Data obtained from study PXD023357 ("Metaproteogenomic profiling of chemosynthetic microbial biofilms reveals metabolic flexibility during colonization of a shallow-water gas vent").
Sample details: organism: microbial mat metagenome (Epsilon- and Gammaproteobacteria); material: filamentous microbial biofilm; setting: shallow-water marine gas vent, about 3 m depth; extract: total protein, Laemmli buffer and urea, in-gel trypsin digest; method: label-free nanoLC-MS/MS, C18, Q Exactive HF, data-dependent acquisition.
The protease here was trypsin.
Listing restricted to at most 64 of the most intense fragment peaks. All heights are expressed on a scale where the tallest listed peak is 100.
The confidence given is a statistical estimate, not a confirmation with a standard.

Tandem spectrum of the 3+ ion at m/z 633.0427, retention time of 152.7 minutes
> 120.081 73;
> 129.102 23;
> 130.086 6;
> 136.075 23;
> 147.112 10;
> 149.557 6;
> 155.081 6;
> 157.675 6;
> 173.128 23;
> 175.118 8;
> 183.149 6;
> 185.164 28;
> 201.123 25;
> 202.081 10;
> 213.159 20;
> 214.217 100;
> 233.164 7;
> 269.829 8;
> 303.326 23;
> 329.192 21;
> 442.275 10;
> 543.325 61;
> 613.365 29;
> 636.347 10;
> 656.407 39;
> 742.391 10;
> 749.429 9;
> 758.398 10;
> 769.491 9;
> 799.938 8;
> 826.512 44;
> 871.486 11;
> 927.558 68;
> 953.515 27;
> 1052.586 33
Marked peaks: 175.118 (y1 +R), 329.192 (y3 +GP), 442.275 (y4 +I), 543.325 (y5 +T), 656.407 (y6 +L), 769.491 (y7 +L), 826.512 (y8 +G), 758.398 (b8), 871.486 (b9 +L), 120.081 (b3-H2O^2)
Likeliest peptide: AGKDVISSLISGLLTIGPR 0.99
Mods: none | Formula: C84H149N23O26 | Calculated mass: 1896.1044 Da | Explained intensity: 35% | Bonds covered: 9 of 18 | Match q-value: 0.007 | Observed mass: 1896.106 Da